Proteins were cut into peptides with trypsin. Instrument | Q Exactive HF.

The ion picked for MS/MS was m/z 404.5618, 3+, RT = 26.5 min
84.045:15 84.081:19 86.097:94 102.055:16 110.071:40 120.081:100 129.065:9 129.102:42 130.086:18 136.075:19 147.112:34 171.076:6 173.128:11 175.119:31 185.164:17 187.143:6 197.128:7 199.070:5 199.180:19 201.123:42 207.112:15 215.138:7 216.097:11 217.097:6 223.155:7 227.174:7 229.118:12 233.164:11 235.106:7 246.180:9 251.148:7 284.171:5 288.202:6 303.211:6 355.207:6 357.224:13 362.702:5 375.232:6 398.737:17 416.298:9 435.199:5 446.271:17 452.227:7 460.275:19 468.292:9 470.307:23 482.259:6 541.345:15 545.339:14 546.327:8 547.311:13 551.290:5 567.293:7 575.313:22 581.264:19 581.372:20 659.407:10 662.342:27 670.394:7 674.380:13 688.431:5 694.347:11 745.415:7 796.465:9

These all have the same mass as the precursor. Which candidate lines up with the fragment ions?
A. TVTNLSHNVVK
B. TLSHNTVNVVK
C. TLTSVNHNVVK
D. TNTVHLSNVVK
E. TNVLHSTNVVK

TNTVHLSNVVK, listed as D. Tally of matched b and y ions: 6 for A, 5 for B, 4 for C, 8 for D and 4 for E.

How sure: confident, 99%
Labelled peaks: 84.081 [imm K-NH3] | 86.097 [imm L/I] | 110.071 [imm H] | 129.102 [y1-H2O] | 130.086 [y1-NH3] | 147.112 [y1] | 173.128 [y3++] | 199.070 [b2-NH3] | 216.097 [b2] | 246.180 [y2] | 398.737 [y7++] | 452.227 [internal-NTVH] | 546.327 [y5] | 659.407 [y6] | 796.465 [y7]